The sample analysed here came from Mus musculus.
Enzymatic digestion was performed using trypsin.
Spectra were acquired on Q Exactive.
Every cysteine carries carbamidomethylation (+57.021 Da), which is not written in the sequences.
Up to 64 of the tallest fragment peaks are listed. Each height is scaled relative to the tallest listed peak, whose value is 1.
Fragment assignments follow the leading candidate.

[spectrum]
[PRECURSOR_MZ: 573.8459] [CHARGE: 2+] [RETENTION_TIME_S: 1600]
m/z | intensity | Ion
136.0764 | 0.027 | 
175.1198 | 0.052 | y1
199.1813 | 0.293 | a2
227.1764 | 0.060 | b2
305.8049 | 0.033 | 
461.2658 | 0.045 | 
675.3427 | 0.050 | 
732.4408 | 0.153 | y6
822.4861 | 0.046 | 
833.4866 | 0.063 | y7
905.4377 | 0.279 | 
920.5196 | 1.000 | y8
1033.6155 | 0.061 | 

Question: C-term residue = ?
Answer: Residue: arginine (R).

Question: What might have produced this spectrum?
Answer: IISTTTLNKR
Probability correct: 99%